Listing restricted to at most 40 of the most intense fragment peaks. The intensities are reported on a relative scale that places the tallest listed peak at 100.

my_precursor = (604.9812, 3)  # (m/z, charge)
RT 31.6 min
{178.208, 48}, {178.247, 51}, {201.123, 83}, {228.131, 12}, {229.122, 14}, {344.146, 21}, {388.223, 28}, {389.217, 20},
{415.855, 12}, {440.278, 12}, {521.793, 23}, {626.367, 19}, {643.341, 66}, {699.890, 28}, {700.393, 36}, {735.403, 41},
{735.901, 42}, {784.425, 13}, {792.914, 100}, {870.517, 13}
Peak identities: 626.367 = y6 | 521.793 = y9²⁺ +PYR | 643.341 = y11²⁺ +NE | 699.890 = y12²⁺ +I | 735.403 = y13²⁺ +A | 792.914 = y14²⁺ +D | 229.122 = b2 +DL | 344.146 = b3 +D | 201.123 = a2 | 700.393 = y12²⁺ iso1 | 735.901 = y13²⁺ iso1
Leading candidate: DLDAINEPYRPIPSGR
How sure: 0.90
Molecular formula: C79H125N23O26 | Mass error: +2.8 ppm | Explained intensity: 69% | Backbone bonds with an ion: 6 of 15 | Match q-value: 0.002 | Source protein: Uncharacterized protein (I4F81_000128, A0ACC3BJ37) | Observed mass: 1811.922 Da | Residues whose order the peaks leave open: D1-L2, N6-E7, P8-R10, P11-R16

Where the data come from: Taxonomy: Pyropia haitanensis. The study asks how the intertidal red alga Neoporphyra haitanensis responds at the protein level to desiccation and rehydration cycling. Thalli were air-dried to set relative water contents and then rehydrated. These runs compare fully hydrated thalli with thalli dried to 5% relative water content, using label-free proteomics. Recorded for this sample: material: thalli; treatment: hydrated (control). Cleaved with trypsin. Acquired on Orbitrap Fusion Lumos with HCD.